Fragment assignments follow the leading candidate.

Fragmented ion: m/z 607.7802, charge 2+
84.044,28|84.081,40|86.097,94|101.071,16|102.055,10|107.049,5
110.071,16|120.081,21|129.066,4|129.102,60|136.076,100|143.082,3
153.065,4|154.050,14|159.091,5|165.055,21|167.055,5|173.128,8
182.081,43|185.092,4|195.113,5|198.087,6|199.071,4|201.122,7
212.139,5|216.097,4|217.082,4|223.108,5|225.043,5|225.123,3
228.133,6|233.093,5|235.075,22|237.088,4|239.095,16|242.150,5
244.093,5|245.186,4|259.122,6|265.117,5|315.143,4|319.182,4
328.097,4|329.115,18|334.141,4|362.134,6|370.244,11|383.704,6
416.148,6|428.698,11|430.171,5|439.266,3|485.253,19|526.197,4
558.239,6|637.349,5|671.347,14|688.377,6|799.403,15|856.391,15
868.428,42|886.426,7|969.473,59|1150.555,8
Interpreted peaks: 182.081 y1 +Y, 329.115 y2 +M(+15.99), 416.148 y3 +S, 370.244 b3 +KIQ, 671.347 b5 +DW, 799.403 b6 +Q, 886.426 b7 +S, 265.117 y2-CH4SO, 526.197 y4-H2O, 868.428 b7-H2O, 969.473 b8-CH4SO, 430.171 internal QDW, 84.044 Q-NH3 immonium, 84.081 K-NH3 immonium, 86.097 L/I immonium, 101.071 Q immonium, 136.076 Y immonium, 159.091 W immonium
Candidate peptides:
- KIQDWQSM(+15.99)Y (firm, 99%)
PTMs: oxidation on M8
Chemical formula: C54H79N13O17S
Calculated mass: 1213.5438 Da
Precursor mass error: +1.7 ppm
Matched intensity: 56%
Bonds covered: 5 of 8
Organism: Homo sapiens
Stretches of unproven order: K1-Q3, D4-W5

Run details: The origin of the sample is Homo sapiens. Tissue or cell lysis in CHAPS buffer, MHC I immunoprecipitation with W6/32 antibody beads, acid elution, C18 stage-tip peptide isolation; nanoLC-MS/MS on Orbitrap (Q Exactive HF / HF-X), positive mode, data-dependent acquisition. Conditions of this sample: extract: MHC class I immunoprecipitated peptides. Which protease was used? None; the peptides were measured undigested.